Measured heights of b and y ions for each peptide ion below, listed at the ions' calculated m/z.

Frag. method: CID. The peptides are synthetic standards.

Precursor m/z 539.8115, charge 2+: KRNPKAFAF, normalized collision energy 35
    [166.086] 40 <y(1)>
    [237.123] 60 <y(2)>
    [285.203] 20 <b(2)>
    [312.701] 40 <b(5)^2>
    [348.219] 60 <b(6)^2>
    [384.192] 40 <y(3)>
    [399.246] 90 <b(3)>
    [421.753] 320 <b(7)^2>
    [455.229] 10 <y(4)>
    [457.272] 999 <b(8)^2>
    [475.764] 40 <y(8)^2>
    [496.299] 20 <b(4)>
    [624.394] 140 <b(5)>
    [680.377] 50 <y(6)>
    [695.431] 140 <b(6)>
    [794.420] 20 <y(7)>
    [842.500] 50 <b(7)>
    [913.537] 30 <b(8)>

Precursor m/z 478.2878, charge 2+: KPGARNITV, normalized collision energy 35
    [219.134] 60 <y(2)>
    [226.155] 110 <b(2)>
    [312.682] 20 <b(6)^2>
    [369.224] 110 <b(7)^2>
    [414.240] 999 <y(8)^2>
    [419.748] 509 <b(8)^2>
    [510.315] 10 <b(5)>
    [602.362] 20 <y(5)>
    [624.358] 10 <b(6)>
    [673.399] 30 <y(6)>
    [730.421] 340 <y(7)>
    [737.442] 50 <b(7)>
    [827.473] 859 <y(8)>

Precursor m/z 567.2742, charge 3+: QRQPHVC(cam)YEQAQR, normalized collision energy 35
    [175.119] 86 <y(1)>
    [187.611] 29 <y(3)^2>
    [207.116] 29 <b(3)^2>
    [251.640] 29 <y(4)^2>
    [285.167] 86 <b(2)>
    [303.178] 114 <y(2)>
    [316.162] 86 <y(5)^2>
    [324.172] 714 <b(5)^2>
    [374.215] 514 <y(3)>
    [397.693] 29 <y(6)^2>
    [413.226] 143 <b(3)>
    [453.722] 342 <b(7)^2>
    [477.709] 143 <y(7)^2>
    [502.273] 400 <y(4)>
    [510.278] 143 <b(4)>
    [527.243] 457 <y(8)^2>
    [535.253] 457 <b(8)^2>
    [595.772] 114 <y(9)^2>
    [599.775] 86 <b(9)^2>
    [631.316] 514 <y(5)>
    [644.299] 228 <y(10)^2>
    [647.337] 885 <b(5)>
    [663.804] 86 <b(10)^2>
    [699.323] 200 <b(11)^2>
    [708.328] 86 <y(11)^2>
    [746.406] 171 <b(6)>
    [763.352] 86 <b(12)^2>
    [786.378] 57 <y(12)^2>
    [794.379] 856 <y(6)>
    [954.410] 999 <y(7)>
    [1053.478] 285 <y(8)>

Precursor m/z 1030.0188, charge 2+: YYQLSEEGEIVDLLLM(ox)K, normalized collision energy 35
    [294.148] 30 <y(2)>
    [327.134] 50 <b(2)>
    [407.232] 250 <y(3)>
    [455.193] 210 <b(3)>
    [520.316] 260 <y(4)>
    [568.277] 160 <b(4)>
    [573.826] 20 <y(10)^2>
    [633.400] 260 <y(5)>
    [638.347] 40 <y(11)^2>
    [655.309] 90 <b(5)>
    [702.868] 10 <y(12)^2>
    [746.384] 10 <y(13)^2>
    [748.427] 659 <y(6)>
    [784.351] 110 <b(6)>
    [847.496] 739 <y(7)>
    [866.956] 250 <y(15)^2>
    [913.394] 230 <b(7)>
    [948.487] 60 <y(16)^2>
    [960.580] 480 <y(8)>
    [970.415] 90 <b(8)>
    [1089.622] 250 <y(9)>
    [1099.458] 260 <b(9)>
    [1146.644] 999 <y(10)>
    [1212.542] 390 <b(10)>
    [1275.687] 639 <y(11)>
    [1311.610] 370 <b(11)>
    [1404.729] 420 <y(12)>
    [1426.637] 200 <b(12)>
    [1491.761] 919 <y(13)>
    [1539.721] 230 <b(13)>
    [1604.845] 390 <y(14)>
    [1652.805] 280 <b(14)>
    [1732.904] 30 <y(15)>
    [1765.889] 100 <b(15)>
    [1912.925] 80 <b(16)>

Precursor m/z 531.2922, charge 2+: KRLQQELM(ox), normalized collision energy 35
    [166.053] 290 <y(1)>
    [279.137] 320 <y(2)>
    [285.203] 110 <b(2)>
    [327.706] 30 <b(5)^2>
    [392.227] 120 <b(6)^2>
    [398.287] 70 <b(3)>
    [408.180] 40 <y(3)>
    [448.769] 999 <b(7)^2>
    [467.245] 60 <y(7)^2>
    [526.346] 190 <b(4)>
    [536.238] 20 <y(4)>
    [654.405] 260 <b(5)>
    [664.297] 30 <y(5)>
    [777.381] 100 <y(6)>
    [783.447] 529 <b(6)>
    [896.531] 779 <b(7)>
    [933.482] 90 <y(7)>

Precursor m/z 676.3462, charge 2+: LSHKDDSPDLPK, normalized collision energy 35
    [244.166] 170 <y(2)>
    [338.182] 70 <b(3)>
    [357.250] 210 <y(3)>
    [466.277] 110 <b(4)>
    [472.277] 10 <y(4)>
    [507.759] 60 <y(9)^2>
    [554.767] 30 <b(10)^2>
    [569.329] 80 <y(5)>
    [576.288] 999 <y(10)^2>
    [581.304] 70 <b(5)>
    [603.293] 100 <b(11)^2>
    [619.804] 140 <y(11)^2>
    [656.361] 340 <y(6)>
    [696.331] 280 <b(6)>
    [771.388] 180 <y(7)>
    [783.363] 80 <b(7)>
    [880.416] 10 <b(8)>
    [886.415] 440 <y(8)>
    [995.443] 380 <b(9)>
    [1014.510] 280 <y(9)>
    [1108.527] 410 <b(10)>
    [1151.569] 20 <y(10)>

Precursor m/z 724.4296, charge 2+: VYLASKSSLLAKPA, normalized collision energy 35
    [263.139] 84 <b(2)>
    [315.203] 84 <y(3)>
    [350.224] 42 <y(7)^2>
    [375.213] 11 <b(7)^2>
    [376.223] 74 <b(3)>
    [386.240] 32 <y(4)>
    [393.740] 11 <y(8)^2>
    [418.729] 32 <b(8)^2>
    [447.260] 42 <b(4)>
    [457.787] 32 <y(9)^2>
    [475.271] 11 <b(9)^2>
    [499.324] 63 <y(5)>
    [501.303] 42 <y(10)^2>
    [531.813] 53 <b(10)^2>
    [534.292] 53 <b(5)>
    [536.822] 53 <y(11)^2>
    [567.332] 53 <b(11)^2>
    [593.364] 147 <y(12)^2>
    [612.408] 63 <y(6)>
    [631.379] 137 <b(12)^2>
    [662.387] 210 <b(6)>
    [674.895] 105 <y(13)^2>
    [679.906] 999 <b(13)^2>
    [699.440] 105 <y(7)>
    [749.419] 32 <b(7)>
    [786.472] 116 <y(8)>
    [836.451] 53 <b(8)>
    [914.567] 84 <y(9)>
    [949.535] 84 <b(9)>
    [1001.599] 84 <y(10)>
    [1062.619] 221 <b(10)>
    [1072.636] 95 <y(11)>
    [1133.656] 631 <b(11)>
    [1185.720] 42 <y(12)>
    [1261.751] 694 <b(12)>

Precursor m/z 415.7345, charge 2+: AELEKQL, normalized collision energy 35
    [132.102] 60 <y(1)>
    [201.087] 559 <b(2)>
    [260.160] 30 <y(2)>
    [286.158] 30 <b(5)^2>
    [314.171] 120 <b(3)>
    [315.695] 110 <y(5)^2>
    [350.187] 40 <b(6)^2>
    [380.216] 70 <y(6)^2>
    [388.255] 100 <y(3)>
    [443.214] 50 <b(4)>
    [517.298] 220 <y(4)>
    [571.309] 70 <b(5)>
    [630.382] 999 <y(5)>
    [699.367] 250 <b(6)>

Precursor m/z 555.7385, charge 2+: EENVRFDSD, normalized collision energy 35
    [221.077] 233 <y(2)>
    [259.092] 55 <b(2)>
    [314.656] 41 <b(5)^2>
    [320.140] 14 <y(5)^2>
    [336.104] 68 <y(3)>
    [369.674] 547 <y(6)^2>
    [373.135] 27 <b(3)>
    [388.190] 14 <b(6)^2>
    [426.696] 630 <y(7)^2>
    [445.704] 41 <b(7)^2>
    [472.204] 96 <b(4)>
    [483.172] 301 <y(4)>
    [489.220] 452 <b(8)^2>
    [491.217] 82 <y(8)^2>
    [628.305] 123 <b(5)>
    [639.273] 999 <y(5)>
    [738.342] 123 <y(6)>
    [775.373] 82 <b(6)>
    [852.385] 219 <y(7)>
    [890.400] 150 <b(7)>
    [977.432] 14 <b(8)>
    [981.427] 14 <y(8)>